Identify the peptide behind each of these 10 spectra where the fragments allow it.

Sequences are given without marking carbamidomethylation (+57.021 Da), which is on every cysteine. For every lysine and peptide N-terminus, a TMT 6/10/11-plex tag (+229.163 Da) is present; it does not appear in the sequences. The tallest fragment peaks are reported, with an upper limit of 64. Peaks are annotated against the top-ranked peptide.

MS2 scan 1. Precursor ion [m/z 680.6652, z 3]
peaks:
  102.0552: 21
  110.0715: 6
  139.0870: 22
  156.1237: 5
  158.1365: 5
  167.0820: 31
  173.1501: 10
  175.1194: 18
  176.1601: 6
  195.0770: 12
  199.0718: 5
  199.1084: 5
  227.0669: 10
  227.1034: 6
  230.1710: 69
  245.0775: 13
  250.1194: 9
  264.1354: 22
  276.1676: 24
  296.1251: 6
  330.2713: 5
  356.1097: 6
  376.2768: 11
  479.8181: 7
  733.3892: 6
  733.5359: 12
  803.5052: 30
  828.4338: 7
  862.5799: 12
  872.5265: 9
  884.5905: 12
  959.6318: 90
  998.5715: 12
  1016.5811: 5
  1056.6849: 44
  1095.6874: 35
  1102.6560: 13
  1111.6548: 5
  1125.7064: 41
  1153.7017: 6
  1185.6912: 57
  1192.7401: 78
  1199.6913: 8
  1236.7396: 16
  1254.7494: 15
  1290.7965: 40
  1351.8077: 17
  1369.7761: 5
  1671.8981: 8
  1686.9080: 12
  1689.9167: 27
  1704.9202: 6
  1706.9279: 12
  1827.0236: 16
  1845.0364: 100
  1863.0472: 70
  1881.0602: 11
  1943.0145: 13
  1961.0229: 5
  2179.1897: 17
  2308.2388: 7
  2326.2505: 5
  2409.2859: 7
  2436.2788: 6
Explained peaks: y1 +R 175.1194 | y2 +T 276.1676 | b3 +TKD 803.5052 | b4-H3PO4 872.5265 | b6-H3PO4 1016.5811 | imm(E) 102.0552 | whole tag 230.1710
Leading candidate: TKDS(+79.97)GSIS(+79.97)LQETR
ID confidence: 0.35
Other contenders: TKDS(+79.97)GS(+79.97)ISLQETR (confidence 0.30); TKDSGS(+79.97)IS(+79.97)LQETR (confidence 0.25)
Same sequence; the site is what is uncertain.
Precursor neutral mass: 2038.974 Da

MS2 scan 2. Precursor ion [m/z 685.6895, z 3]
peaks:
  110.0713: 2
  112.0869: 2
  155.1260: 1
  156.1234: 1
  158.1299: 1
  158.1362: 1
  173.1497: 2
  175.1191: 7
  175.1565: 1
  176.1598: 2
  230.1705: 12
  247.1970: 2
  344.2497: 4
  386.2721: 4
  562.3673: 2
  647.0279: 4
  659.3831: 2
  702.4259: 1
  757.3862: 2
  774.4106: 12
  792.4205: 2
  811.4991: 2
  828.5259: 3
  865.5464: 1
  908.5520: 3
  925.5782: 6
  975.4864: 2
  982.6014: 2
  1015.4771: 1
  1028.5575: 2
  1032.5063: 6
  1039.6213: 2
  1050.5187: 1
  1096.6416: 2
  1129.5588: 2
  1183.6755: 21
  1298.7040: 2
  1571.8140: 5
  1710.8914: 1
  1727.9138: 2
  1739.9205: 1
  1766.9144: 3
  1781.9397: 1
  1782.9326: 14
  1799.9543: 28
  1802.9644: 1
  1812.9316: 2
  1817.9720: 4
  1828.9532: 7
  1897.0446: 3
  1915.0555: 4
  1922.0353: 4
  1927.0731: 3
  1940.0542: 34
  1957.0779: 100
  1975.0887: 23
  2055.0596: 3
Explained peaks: y1 +R 175.1191 | y5 828.5259 | y6 +P 925.5782 | y7 +G 982.6014 | y8 +G 1039.6213 | y9 +G 1096.6416 | y10 +S 1183.6755 | y11 +D 1298.7040 | b1 +R 386.2721 | y5-NH3 811.4991 | y6-NH3 908.5520 | y14-H3PO4 1571.8140 | b4-H3PO4 659.3831 | b5-H3PO4 774.4106 | b8-H3PO4 975.4864 | b9-H3PO4 1032.5063 | b10-H3PO4 1129.5588 | a3 562.3673 | prec 2055.0596 | imm(R-NH3) 112.0869 | whole tag 230.1705
Leading candidate: RGFS(+79.97)DSGGGPPAKQR
ID confidence: 0.98
Chemical formula: C79[13C]8H142N25[15N]2O28P
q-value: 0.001
Precursor neutral mass: 2054.047 Da

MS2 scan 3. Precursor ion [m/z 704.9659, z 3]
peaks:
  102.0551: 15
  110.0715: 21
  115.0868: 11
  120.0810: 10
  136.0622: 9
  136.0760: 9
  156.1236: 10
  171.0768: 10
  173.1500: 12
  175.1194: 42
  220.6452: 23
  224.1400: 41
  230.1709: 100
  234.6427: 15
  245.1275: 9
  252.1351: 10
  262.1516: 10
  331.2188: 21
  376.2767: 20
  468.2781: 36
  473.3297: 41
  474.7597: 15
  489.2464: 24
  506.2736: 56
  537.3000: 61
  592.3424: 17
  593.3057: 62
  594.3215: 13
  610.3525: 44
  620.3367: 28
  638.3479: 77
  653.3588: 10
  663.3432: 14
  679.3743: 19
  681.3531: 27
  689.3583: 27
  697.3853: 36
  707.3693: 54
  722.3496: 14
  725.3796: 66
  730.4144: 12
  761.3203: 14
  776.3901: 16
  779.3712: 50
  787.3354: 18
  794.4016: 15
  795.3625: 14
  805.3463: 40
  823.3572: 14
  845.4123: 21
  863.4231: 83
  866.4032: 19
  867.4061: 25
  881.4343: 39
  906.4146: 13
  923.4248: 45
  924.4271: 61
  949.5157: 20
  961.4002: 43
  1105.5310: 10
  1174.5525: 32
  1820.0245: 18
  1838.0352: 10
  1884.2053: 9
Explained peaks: y1 +R 175.1194 | y2 +S 262.1516 | y4 +PF 506.2736 | y5 +S 593.3057 | y6 +E 722.3496 | y7 +G 779.3712 | y8 +S 866.4032 | y9 +G 923.4248 | b1 +T 331.2188 | b2 +H 468.2781 | b2²⁺ 234.6427 | b5 +S(+79.97)TS 823.3572 | y2-NH3 245.1275 | y4-NH3 489.2464 | y11-H3PO4 1105.5310 | b3-H3PO4 537.3000 | b4-H3PO4 638.3479 | b5-H3PO4 725.3796 | b5-H2O 805.3463 | a5 795.3625 | imm(E) 102.0551 | imm(H) 110.0715 | imm(F) 120.0810 | whole tag 230.1709
Leading candidate: THS(+79.97)TSSS(+79.97)LGSGESPFSR
ID confidence: 0.75
Other contenders: THS(+79.97)TSS(+79.97)SLGSGESPFSR (confidence 0.10)
Same sequence; the site is what is uncertain.
Precursor neutral mass: 2111.876 Da

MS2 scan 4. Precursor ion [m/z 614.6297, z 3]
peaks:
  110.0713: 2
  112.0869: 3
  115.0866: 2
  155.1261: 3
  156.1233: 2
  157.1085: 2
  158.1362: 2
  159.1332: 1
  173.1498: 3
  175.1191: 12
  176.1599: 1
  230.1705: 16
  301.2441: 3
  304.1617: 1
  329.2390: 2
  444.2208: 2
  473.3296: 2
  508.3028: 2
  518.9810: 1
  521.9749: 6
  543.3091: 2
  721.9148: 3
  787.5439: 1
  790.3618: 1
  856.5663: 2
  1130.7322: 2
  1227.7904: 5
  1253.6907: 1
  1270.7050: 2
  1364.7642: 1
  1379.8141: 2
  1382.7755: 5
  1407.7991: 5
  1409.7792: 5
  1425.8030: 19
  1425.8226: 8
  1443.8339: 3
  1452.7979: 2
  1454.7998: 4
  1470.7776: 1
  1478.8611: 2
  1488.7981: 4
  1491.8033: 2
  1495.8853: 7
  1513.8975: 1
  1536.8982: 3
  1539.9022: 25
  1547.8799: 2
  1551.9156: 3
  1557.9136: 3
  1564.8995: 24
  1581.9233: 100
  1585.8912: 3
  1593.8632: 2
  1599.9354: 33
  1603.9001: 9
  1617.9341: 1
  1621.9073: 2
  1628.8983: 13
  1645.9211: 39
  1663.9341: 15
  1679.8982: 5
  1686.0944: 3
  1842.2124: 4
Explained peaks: y1 +R 175.1191 | y2 +E 304.1617 | b1 +V 329.2390 | b3 +TK 787.5439 | y1-H2O 157.1085 | y4-CH4SO 444.2208 | y7-H3PO4 790.3618 | b4-H3PO4 856.5663 | a1 301.2441 | imm(R-NH3) 112.0869 | whole tag 230.1705
Leading candidate: VTKS(+79.97)GS(+79.97)RGM(+15.99)ER
ID confidence: 0.85
Chemical formula: C63[13C]8H128N20[15N]2O28P2S
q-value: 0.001
Precursor neutral mass: 1840.867 Da

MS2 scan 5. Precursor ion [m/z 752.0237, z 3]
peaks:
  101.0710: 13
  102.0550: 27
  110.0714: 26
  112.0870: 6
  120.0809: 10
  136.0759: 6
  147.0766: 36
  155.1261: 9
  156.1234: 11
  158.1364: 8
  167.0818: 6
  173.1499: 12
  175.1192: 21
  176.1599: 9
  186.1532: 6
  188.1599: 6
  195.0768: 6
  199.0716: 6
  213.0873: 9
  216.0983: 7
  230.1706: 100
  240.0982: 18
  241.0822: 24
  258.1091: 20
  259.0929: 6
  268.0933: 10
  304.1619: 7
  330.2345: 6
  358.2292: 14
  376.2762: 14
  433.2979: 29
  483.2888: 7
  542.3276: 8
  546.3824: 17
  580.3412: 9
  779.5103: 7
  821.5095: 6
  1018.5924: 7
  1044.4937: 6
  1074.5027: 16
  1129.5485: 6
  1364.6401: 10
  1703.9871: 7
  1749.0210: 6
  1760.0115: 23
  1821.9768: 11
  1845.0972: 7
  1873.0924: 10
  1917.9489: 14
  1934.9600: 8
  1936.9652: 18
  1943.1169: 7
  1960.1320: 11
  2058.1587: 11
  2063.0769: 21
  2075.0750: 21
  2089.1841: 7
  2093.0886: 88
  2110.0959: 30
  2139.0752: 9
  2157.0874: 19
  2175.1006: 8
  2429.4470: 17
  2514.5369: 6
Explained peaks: y1 +K 376.2762 | y2 +G 433.2979 | y3 +I 546.3824 | y5 +FQ 821.5095 | b1 +Q 358.2292 | y7-CH4SO 1018.5924 | b8-H3PO4 1074.5027 | a1 330.2345 | imm(Q) 101.0710 | imm(R-NH3) 112.0870 | imm(F) 120.0809 | whole tag 230.1706
Leading candidate: QS(+79.97)SSSRDDNM(+15.99)FQIGK
ID confidence: 0.35
Other contenders: QSS(+79.97)SSRDDNM(+15.99)FQIGK (confidence 0.25); QSSSS(+79.97)RDDNM(+15.99)FQIGK (confidence 0.15); QSSS(+79.97)SRDDNM(+15.99)FQIGK (confidence 0.15)
Same sequence; the site is what is uncertain.
Precursor neutral mass: 2253.049 Da

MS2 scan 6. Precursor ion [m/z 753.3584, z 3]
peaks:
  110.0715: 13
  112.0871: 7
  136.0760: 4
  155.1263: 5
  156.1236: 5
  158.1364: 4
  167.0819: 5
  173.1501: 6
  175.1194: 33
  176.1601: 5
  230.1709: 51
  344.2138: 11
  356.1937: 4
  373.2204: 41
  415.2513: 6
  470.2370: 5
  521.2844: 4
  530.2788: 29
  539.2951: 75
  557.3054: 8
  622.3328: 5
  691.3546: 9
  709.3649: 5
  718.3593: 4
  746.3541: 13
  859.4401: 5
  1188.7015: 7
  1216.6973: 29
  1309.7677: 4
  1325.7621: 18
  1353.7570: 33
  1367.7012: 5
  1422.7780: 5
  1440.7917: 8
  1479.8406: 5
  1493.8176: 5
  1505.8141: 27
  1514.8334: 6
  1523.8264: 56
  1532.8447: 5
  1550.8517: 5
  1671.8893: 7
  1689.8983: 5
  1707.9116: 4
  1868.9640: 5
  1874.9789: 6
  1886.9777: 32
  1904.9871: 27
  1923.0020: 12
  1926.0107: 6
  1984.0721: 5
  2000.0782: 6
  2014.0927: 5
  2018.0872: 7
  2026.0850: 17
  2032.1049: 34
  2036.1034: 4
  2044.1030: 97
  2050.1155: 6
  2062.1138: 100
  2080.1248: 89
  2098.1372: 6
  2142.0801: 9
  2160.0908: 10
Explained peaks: y1 +R 175.1194 | y3 +PT 373.2204 | b1 +N 344.2138 | b2 +A 415.2513 | b3 +D 530.2788 | b5 +SE 746.3541 | b6 +I 859.4401 | b7 +K 1216.6973 | b8 +H 1353.7570 | b9 +S 1440.7917 | y3-NH3 356.1937 | y5-H3PO4 539.2951 | b9-H2O 1422.7780 | b10-H3PO4 1523.8264 | a5 718.3593 | a7 1188.7015 | a8 1325.7621 | imm(H) 110.0715 | imm(R-NH3) 112.0871 | whole tag 230.1709
Leading candidate: NADSEIKHST(+79.97)PS(+79.97)PTR
ID confidence: 0.95
Chemical formula: C83[13C]8H152N24[15N]2O36P2
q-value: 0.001
Precursor neutral mass: 2257.053 Da

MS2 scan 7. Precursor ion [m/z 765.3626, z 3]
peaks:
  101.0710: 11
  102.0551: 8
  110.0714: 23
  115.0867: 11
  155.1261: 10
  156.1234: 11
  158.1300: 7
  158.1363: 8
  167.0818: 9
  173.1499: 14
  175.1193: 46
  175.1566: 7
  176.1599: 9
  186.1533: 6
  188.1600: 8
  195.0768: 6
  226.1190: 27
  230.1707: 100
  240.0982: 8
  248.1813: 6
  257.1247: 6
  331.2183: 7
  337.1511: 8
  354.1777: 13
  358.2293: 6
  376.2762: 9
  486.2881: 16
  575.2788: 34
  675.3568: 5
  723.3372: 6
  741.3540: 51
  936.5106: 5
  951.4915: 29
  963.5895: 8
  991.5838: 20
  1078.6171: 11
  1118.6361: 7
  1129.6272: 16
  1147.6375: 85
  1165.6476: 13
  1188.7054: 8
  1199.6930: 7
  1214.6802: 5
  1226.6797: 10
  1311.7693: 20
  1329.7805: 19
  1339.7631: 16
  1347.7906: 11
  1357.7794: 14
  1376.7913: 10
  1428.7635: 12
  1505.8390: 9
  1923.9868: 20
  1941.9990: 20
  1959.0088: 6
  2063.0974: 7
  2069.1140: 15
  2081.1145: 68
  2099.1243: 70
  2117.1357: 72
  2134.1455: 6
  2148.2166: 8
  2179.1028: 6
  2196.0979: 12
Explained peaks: y1 +R 175.1193 | y5 575.2788 | b1 +T 331.2183 | b5 991.5838 | b6 +S 1078.6171 | y7-H3PO4 741.3540 | y9-H3PO4 951.4915 | b7-H3PO4 1147.6375 | b9-H3PO4 1357.7794 | a5 963.5895 | imm(E) 102.0551 | whole tag 230.1707
Leading candidate: TSSKESS(+79.97)PIPS(+79.97)PTSDR
ID confidence: 0.90
Chemical formula: C84[13C]8H156N22[15N]2O39P2
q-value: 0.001
Precursor neutral mass: 2293.066 Da

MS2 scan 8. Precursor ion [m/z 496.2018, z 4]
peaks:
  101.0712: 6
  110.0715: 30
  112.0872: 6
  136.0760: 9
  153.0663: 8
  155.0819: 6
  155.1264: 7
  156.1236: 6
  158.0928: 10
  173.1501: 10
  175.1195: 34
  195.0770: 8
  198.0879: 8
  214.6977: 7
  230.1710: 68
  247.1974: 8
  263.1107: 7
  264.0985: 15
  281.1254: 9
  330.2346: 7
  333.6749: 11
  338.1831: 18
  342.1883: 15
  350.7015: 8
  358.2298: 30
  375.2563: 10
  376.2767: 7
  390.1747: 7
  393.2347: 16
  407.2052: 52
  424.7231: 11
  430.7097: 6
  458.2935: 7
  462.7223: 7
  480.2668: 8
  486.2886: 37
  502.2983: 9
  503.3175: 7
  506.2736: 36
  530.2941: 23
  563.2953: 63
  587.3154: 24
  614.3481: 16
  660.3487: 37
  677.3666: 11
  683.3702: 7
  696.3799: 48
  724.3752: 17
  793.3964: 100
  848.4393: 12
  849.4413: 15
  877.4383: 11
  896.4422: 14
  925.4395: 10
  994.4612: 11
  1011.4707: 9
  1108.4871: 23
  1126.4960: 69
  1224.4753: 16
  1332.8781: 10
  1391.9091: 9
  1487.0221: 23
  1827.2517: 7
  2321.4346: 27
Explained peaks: y1 +R 175.1195 | y2 +Y 338.1831 | b1 +Y 393.2347 | b2 +H 530.2941 | b3 +G 587.3154 | b4 +H 724.3752 | b8 1224.4753 | y1-NH3 158.0928 | y3-H3PO4 407.2052 | y4-H3PO4 506.2736 | y5-H3PO4 563.2953 | y6-H3PO4 660.3487 | b5-H3PO4 793.3964 | b6-H3PO4²⁺ 462.7223 | b7-H3PO4 1011.4707 | b8-H3PO4 1126.4960 | a2 502.2983 | a4 696.3799 | PG internal 155.0819 | imm(H) 110.0715 | imm(R-NH3) 112.0872 | imm(Y) 136.0760 | whole tag 230.1710
Leading candidate: YHGHS(+79.97)MSDPGVS(+79.97)YR
ID confidence: 0.95
Chemical formula: C76[13C]4H119N22[15N]O30P2S
Precursor neutral mass: 1980.778 Da

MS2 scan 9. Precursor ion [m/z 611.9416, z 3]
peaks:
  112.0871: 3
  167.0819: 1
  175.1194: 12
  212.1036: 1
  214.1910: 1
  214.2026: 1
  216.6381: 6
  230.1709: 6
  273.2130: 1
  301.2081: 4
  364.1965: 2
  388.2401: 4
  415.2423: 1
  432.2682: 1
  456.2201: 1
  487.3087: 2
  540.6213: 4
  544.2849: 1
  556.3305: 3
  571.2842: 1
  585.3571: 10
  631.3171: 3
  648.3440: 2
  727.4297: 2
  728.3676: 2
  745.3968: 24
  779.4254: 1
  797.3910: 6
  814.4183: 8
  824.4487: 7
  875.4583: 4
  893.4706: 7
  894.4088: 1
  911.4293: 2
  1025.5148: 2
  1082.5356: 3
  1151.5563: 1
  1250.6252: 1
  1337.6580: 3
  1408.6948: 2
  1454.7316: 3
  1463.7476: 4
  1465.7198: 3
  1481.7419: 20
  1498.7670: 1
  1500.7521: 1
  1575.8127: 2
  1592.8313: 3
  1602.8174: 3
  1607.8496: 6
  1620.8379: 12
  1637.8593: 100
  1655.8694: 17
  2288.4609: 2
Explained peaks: y1 +R 175.1194 | y3 +TR 432.2682 | y3²⁺ 216.6381 | y5 +SE 648.3440 | y6 +P 745.3968 | b1 +A 301.2081 | b2 +S 388.2401 | b3 +V 487.3087 | y3-NH3 415.2423 | y4-NH3 544.2849 | y5-NH3 631.3171 | y6-NH3 728.3676 | y6-H2O²⁺ 364.1965 | y7-H3PO4 814.4183 | y9-H3PO4 1025.5148 | y10-H3PO4 1082.5356 | b4-H3PO4 556.3305 | b7-H3PO4 824.4487 | a1 273.2130 | PSETR internal 571.2842 | imm(R-NH3) 112.0871 | whole tag 230.1709
Leading candidate: ASVS(+79.97)GPNS(+79.97)PSETRR
ID confidence: 0.99
Chemical formula: C65[13C]4H119N22[15N]O31P2
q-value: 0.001
Precursor neutral mass: 1832.803 Da

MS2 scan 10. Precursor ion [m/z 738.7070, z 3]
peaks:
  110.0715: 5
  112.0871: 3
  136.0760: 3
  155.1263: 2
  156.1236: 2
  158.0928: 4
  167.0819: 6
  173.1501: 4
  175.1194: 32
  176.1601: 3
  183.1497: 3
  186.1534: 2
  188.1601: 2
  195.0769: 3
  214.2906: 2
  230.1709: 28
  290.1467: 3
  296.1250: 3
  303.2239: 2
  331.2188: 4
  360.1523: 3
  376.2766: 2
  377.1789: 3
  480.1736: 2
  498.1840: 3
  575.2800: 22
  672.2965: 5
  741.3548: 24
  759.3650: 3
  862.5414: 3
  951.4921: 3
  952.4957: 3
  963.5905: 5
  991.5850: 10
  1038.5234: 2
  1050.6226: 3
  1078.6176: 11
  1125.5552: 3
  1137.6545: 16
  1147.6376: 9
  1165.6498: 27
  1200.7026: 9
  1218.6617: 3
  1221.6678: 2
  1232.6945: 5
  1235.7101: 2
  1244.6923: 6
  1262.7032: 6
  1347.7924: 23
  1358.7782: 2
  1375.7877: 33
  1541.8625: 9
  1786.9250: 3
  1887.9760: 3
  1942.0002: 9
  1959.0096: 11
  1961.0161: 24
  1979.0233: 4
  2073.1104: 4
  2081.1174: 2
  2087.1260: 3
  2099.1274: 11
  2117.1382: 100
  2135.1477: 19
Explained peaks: y1 +R 175.1194 | y2 +D 290.1467 | y3 +S 377.1789 | y5 +PT 575.2800 | b1 +T 331.2188 | b4 +SSK 862.5414 | b5 +E 991.5850 | b6 +S 1078.6176 | b7 +S 1165.6498 | b8 +P 1262.7032 | b9 +I 1375.7877 | y1-NH3 158.0928 | y3-NH3 360.1523 | y7-H3PO4 741.3548 | y9-H3PO4 951.4921 | y10-H3PO4 1038.5234 | y11-H3PO4 1125.5552 | b7-H2O 1147.6376 | b8-H2O 1244.6923 | b11-H3PO4 1541.8625 | a1 303.2239 | a5 963.5905 | a6 1050.6226 | a7 1137.6545 | a9 1347.7924 | imm(R-NH3) 112.0871 | whole tag 230.1709 | y9-H3PO4 M+1 952.4957
Leading candidate: TSSKESSPIPS(+79.97)PTSDR
ID confidence: 0.99
Chemical formula: C84[13C]8H155N22[15N]2O36P
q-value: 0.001
Precursor neutral mass: 2213.099 Da

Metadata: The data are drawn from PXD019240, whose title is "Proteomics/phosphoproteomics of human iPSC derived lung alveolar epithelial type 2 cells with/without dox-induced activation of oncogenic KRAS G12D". Species: Homo sapiens. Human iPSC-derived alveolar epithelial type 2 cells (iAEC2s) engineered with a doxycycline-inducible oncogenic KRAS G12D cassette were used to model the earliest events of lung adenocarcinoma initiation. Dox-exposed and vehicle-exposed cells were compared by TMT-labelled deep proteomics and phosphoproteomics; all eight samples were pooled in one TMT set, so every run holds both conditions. The protein sample was treated with trypsin for digestion. Source instrument: Q Exactive HF-X. Peaks come from MaxQuant's processed lists, in which most multiply charged fragments are given as 1+.